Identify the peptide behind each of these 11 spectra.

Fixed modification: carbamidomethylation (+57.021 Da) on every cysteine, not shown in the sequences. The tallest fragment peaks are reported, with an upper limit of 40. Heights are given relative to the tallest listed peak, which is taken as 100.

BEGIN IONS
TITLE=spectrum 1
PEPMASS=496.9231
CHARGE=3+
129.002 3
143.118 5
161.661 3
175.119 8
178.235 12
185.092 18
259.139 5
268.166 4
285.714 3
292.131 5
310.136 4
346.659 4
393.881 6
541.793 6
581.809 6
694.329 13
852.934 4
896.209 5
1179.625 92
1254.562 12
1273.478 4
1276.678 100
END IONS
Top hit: DPPPGPSRPSPASAR (0.90)
Molecular formula: C63H101N21O21; Calculated mass: 1487.7481 Da; Intensity explained: 75%; Protein match: Serine/arginine repetitive matrix protein 2-like (LOC113508830, A0A7E5X5N9); Residues: 427-441; Organism: Trichoplusia ni; Residues the ladder does not order: D1-P2, G5-A14
Annotation:
175.119  y1
541.793  y11^2+
1179.625  y12
393.881  y12^3+
1276.678  y13
581.809  y12-NH3^2+
292.131  b3-H2O
185.092  a2

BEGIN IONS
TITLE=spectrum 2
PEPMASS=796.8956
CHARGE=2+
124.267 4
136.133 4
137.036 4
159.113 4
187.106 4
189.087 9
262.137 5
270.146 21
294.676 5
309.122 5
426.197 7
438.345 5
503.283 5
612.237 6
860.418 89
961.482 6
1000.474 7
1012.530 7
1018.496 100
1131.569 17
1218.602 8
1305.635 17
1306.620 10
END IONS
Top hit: TSVSSIGTPMEDQIK (0.99)
Molecular formula: C66H113N17O26S; Calculated mass: 1591.7763 Da; Intensity explained: 81%; Protein match: Zinc finger CCCH domain-containing protein 14 (LOC113495671, A0A7E5VPS4); Residues: 234-248; Organism: Trichoplusia ni; Residues the ladder does not order: T1-S2, G7-T8, P9-E11, D12-K15
Annotation:
503.283  y4
860.418  y7
1018.496  y9
1131.569  y10
1218.602  y11
1305.635  y12
189.087  b2
1000.474  y9-H2O
270.146  b3-H2O
159.113  int(SV-CO)
187.106  int(SV)

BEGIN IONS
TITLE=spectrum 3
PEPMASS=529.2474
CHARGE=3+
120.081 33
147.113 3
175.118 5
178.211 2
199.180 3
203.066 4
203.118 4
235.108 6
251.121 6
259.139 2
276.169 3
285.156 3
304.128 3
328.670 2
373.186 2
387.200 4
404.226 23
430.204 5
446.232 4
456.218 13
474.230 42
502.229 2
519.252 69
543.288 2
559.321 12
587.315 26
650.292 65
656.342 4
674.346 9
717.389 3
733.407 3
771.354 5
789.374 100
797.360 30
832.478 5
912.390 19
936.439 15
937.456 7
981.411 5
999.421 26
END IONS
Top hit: RDTTISDFMDQTR (0.99)
Molecular formula: C64H104N20O25S; Calculated mass: 1584.7202 Da; Intensity explained: 91%; Protein match: E3 SUMO-protein ligase RanBP2-like (LOC113492734, A0A7E5VD10); Residues: 844-856; Organism: Trichoplusia ni; Residues the ladder does not order: R1-T3
Annotation:
175.118  y1
276.169  y2
404.226  y3
519.252  y4
650.292  y5
797.360  y6
912.390  y7
999.421  y8
373.186  b3
474.230  b4
587.315  b5
674.346  b6
789.374  b7
936.439  b8
259.139  y2-NH3
387.200  y3-NH3
502.229  y4-NH3
251.121  y4-H2O^2+
981.411  y8-H2O
456.218  b4-H2O
285.156  b5-H2O^2+
656.342  b6-H2O
328.670  b6-H2O^2+
559.321  a5
203.066  int(SD)
120.081  imm. F

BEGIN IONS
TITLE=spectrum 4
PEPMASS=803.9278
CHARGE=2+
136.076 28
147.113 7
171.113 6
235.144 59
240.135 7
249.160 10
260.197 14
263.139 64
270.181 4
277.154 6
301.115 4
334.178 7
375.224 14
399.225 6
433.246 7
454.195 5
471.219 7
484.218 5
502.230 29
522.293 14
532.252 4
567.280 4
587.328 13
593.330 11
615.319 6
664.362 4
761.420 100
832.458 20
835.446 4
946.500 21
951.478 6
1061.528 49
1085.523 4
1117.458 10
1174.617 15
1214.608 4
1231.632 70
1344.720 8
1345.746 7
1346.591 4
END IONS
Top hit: VYIGLDNAPAAFDIK (0.99)
Molecular formula: C75H115N17O22; Calculated mass: 1605.8403 Da; Intensity explained: 88%; Residues the ladder does not order: V1-Y2
Annotation:
147.113  y1
260.197  y2
375.224  y3
522.293  y4
593.330  y5
664.362  y6
761.420  y7
832.458  y8
946.500  y9
1061.528  y10
1174.617  y11
1231.632  y12
1344.720  y13
263.139  b2
433.246  b4
235.144  a2
171.113  int(IG)
240.135  int(APA)
249.160  int(YI-CO)
277.154  int(YI)
301.115  int(DNA)
334.178  int(YIG)
399.225  int(IGLD)
502.230  int(PAAFD)
615.319  int(PAAFDI)
136.076  imm. Y

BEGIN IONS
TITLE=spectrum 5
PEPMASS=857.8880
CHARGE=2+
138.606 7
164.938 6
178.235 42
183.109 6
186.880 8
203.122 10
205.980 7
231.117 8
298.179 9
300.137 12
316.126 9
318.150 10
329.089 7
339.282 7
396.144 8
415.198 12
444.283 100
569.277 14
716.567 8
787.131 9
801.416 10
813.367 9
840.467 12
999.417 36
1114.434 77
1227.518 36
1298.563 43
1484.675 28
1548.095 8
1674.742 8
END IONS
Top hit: VMSVAIDADEDEHQR (0.99)
Molecular formula: C69H111N21O28S; Calculated mass: 1713.7628 Da; Intensity explained: 48%; Residues the ladder does not order: V1-M2, A8-D11, E12-R15
Annotation:
569.277  y4
999.417  y8
1114.434  y9
1227.518  y10
1298.563  y11
1484.675  y13
231.117  b2
318.150  b3
300.137  b3-H2O
203.122  a2

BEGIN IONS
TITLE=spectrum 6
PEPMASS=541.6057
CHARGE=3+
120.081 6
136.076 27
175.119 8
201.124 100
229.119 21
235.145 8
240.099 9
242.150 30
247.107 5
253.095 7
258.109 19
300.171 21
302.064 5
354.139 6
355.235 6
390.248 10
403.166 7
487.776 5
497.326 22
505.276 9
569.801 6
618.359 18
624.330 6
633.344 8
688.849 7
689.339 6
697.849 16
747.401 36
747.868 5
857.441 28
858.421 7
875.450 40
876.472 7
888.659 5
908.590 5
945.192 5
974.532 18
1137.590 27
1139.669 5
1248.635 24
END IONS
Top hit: DLEQYVQELDSKR (0.99)
Molecular formula: C69H111N19O26; Calculated mass: 1621.7948 Da; Intensity explained: 72%; Protein match: Uncharacterized protein LOC113505490 (LOC113505490, A0A7E5WV35); Residues: 718-730; Organism: Trichoplusia ni; Residues the ladder does not order: D1-L2, E3-Q4, S11-K12
Annotation:
175.119  y1
390.248  y3
505.276  y4
618.359  y5
747.401  y6
875.450  y7
974.532  y8
487.776  y8^2+
1137.590  y9
697.849  y11^2+
229.119  b2
857.441  y7-H2O
858.421  y7-NH3
1248.635  y10-NH3
624.330  y10-H2O^2+
688.849  y11-H2O^2+
689.339  y11-NH3^2+
201.124  a2
240.099  int(EQ-H2O)
258.109  int(EQ)
136.076  imm. Y

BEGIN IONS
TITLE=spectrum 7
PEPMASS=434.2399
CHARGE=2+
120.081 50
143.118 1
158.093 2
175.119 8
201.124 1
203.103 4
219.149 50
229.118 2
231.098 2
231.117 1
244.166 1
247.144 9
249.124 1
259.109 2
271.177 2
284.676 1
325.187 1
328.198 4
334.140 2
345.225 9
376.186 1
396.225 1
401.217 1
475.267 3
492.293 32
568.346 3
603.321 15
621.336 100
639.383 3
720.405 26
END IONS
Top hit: FVEFGLR (0.99)
Molecular formula: C42H62N10O10; Calculated mass: 866.4650 Da; Intensity explained: 93%; Protein match: Phospholipid phosphatase 6 isoform X1 (LOC113492908, A0A7E5VDQ6); Residues: 34-40; Organism: Trichoplusia ni; Residues the ladder does not order: G5-L6
Annotation:
175.119  y1
345.225  y3
492.293  y4
621.336  y5
720.405  y6
247.144  b2
376.186  b3
158.093  y1-NH3
271.177  y2-NH3
328.198  y3-NH3
475.267  y4-NH3
603.321  y5-H2O
219.149  a2
201.124  int(VE-CO)
229.118  int(VE)
334.140  int(EFG)
120.081  imm. F

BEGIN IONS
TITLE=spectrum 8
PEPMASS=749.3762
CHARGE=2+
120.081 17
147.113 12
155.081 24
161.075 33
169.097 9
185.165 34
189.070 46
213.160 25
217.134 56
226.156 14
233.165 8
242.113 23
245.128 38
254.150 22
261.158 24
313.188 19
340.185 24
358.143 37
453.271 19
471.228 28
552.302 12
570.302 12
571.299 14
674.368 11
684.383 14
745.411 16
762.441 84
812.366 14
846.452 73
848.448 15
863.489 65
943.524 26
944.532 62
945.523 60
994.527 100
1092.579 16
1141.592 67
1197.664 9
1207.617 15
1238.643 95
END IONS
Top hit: GMAPFMTPIELYK (0.99)
Molecular formula: C70H108N14O18S2; Calculated mass: 1496.7407 Da; Intensity explained: 60%; Protein match: Ecdysteroid-phosphate phosphatase (LOC113498900, A0A7E5W3N1); Residues: 569-581; Organism: Trichoplusia ni; Residues the ladder does not order: G1-M2, P8-I9, E10-Y12
Annotation:
147.113  y1
552.302  y4
762.441  y6
863.489  y7
994.527  y8
1141.592  y9
571.299  y9^2+
1238.643  y10
189.070  b2
745.411  y6-NH3
846.452  y7-NH3
161.075  a2
169.097  int(AP)
217.134  int(PF-CO)
245.128  int(PF)
340.185  int(PIE)
453.271  int(PIEL)
120.081  imm. F

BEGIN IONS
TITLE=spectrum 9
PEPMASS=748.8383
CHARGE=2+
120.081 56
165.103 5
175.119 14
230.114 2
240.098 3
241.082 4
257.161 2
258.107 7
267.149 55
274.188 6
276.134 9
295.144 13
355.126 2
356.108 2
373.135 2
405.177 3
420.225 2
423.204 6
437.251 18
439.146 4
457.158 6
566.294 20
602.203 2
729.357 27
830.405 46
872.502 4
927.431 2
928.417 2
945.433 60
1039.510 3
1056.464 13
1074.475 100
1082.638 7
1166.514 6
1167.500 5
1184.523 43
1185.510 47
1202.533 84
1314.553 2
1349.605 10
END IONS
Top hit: FFQEDTYEYVR (0.99)
Molecular formula: C70H93N15O22; Calculated mass: 1495.6620 Da; Intensity explained: 92%; Protein match: Uncharacterized protein LOC113503390 (LOC113503390, A0A7E5WL96); Residues: 52-62; Organism: Trichoplusia ni; Residues the ladder does not order: none
Annotation:
175.119  y1
274.188  y2
437.251  y3
566.294  y4
729.357  y5
830.405  y6
945.433  y7
1074.475  y8
1202.533  y9
1349.605  y10
295.144  b2
423.204  b3
257.161  y2-NH3
420.225  y3-NH3
1056.464  y8-H2O
1184.523  y9-H2O
1185.510  y9-NH3
267.149  a2
230.114  int(QE-CO)
240.098  int(QE-H2O)
258.107  int(QE)
276.134  int(FQ)
355.126  int(QED-H2O)
373.135  int(QED)
405.177  int(FQE)
120.081  imm. F

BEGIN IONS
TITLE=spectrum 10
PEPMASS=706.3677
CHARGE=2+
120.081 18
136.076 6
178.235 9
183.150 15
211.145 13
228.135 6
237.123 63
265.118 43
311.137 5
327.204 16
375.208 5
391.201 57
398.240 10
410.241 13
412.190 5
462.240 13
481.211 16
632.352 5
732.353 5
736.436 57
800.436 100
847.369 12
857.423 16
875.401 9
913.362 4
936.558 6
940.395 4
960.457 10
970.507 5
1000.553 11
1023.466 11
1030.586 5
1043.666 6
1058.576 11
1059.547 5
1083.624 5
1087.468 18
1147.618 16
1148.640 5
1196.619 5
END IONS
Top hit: TYFSLPAAVAPM[+15.9949]K (0.99)
Molecular formula: C66H102N14O18S; Calculated mass: 1410.7217 Da; Intensity explained: 77%; Protein match: Glycine--tRNA ligase (LOC113494610, A0A7E5VKI3); Residues: 599-611; Organism: Trichoplusia ni; Residues the ladder does not order: T1-Y2, S4-L5, P6-A7, A8-V9, P11-K13
Annotation:
391.201  y3
462.240  y4
632.352  y6
800.436  y8
1000.553  y10
1147.618  y11
265.118  b2
412.190  b3
327.204  y3-CH4SO
398.240  y4-CH4SO
736.436  y8-CH4SO
936.558  y10-CH4SO
1083.624  y11-CH4SO
481.211  b4-H2O
237.123  a2
183.150  int(LP-CO)
211.145  int(LP)
311.137  int(YF)
410.241  int(PAAVA)
120.081  imm. F
136.076  imm. Y

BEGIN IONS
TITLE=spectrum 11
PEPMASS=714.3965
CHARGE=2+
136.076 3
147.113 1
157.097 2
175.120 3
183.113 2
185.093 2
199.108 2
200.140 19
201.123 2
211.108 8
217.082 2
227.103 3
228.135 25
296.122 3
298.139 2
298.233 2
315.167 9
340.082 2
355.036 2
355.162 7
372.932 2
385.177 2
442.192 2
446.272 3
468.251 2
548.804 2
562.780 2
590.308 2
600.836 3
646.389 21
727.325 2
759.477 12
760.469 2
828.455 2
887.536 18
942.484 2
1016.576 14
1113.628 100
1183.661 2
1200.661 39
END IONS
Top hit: NLSPEQISLSALR (0.99)
Molecular formula: C61H106N18O21; Calculated mass: 1426.7780 Da; Intensity explained: 90%; Residues the ladder does not order: N1-L2, S8-L9, S10-L12
Annotation:
175.120  y1
446.272  y4
646.389  y6
759.477  y7
887.536  y8
1016.576  y9
1113.628  y10
1200.661  y11
600.836  y11^2+
228.135  b2
315.167  b3
548.804  y10-NH3^2+
211.108  b2-NH3
298.139  b3-NH3
200.140  a2
157.097  int(SP-CO)
183.113  int(LS-H2O)
185.093  int(SP)
199.108  int(PE-CO)
201.123  int(LS)
227.103  int(PE)
355.162  int(PEQ)
442.192  int(SPEQ)

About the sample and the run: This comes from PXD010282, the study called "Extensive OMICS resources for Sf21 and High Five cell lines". Species listed for the study: Spodoptera frugiperda and Trichoplusia ni. The proteins had been digested by trypsin. Fragments with a clear isotope pattern were recalculated as singly charged ions.